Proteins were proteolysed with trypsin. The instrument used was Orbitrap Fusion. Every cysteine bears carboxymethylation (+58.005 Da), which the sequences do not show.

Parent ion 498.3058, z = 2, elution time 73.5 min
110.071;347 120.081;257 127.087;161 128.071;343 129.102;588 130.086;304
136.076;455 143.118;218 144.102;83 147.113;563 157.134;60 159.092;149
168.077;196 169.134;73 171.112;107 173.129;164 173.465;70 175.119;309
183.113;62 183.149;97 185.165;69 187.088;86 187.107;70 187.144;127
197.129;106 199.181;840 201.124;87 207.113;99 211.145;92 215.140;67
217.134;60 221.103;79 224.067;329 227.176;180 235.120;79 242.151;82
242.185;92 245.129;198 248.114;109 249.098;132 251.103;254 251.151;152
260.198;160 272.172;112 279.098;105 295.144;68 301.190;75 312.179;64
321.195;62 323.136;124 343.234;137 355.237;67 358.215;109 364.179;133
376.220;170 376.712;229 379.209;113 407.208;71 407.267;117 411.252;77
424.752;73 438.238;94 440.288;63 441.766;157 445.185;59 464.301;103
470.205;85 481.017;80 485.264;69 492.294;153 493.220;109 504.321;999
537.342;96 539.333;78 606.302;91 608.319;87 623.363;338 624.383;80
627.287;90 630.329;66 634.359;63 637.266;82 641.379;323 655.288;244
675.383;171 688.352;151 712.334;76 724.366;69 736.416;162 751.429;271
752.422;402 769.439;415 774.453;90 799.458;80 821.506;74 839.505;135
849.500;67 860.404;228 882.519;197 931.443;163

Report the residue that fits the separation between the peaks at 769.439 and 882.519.
The separation is 113.080, consistent with leucine or isoleucine (L/I) at residue mass 113.084.

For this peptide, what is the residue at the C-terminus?
K = lysine.

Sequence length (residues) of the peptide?
8 residues long.

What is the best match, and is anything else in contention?
LLQHPFLK
Match confidence: almost certain

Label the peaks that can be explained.
| m/z | ion |
|---|---|
| 147.11 | y(1) |
| 260.20 | y(2) |
| 407.27 | y(3) |
| 504.32 | y(4) |
| 641.38 | y(5) |
| 321.20 | y(5)^2+ |
| 769.44 | y(6) |
| 882.52 | y(7) |
| 441.77 | y(7)^2+ |
| 227.18 | b(2) |
| 355.24 | b(3) |
| 492.29 | b(4) |
| 736.42 | b(6) |
| 849.50 | b(7) |
| 129.10 | y(1)-H2O |
| 130.09 | y(1)-NH3 |
| 242.19 | y(2)-H2O |
| 376.71 | y(6)-NH3^2+ |
| 199.18 | a(2) |
| 464.30 | a(4) |
| 821.51 | a(7) |
| 358.22 | int(PFL) |
| 379.21 | int(LQH) |
| 110.07 | Imm-H |
| 120.08 | Imm-F |

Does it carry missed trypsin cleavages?
No missed cleavages.

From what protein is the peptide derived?
Serine/threonine-protein kinase PAK 2 (PAK2, Q13177), residues 494 to 501; it is shared, with other genes numbering 2.

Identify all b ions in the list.
b2, b3, b4, b6 and b7.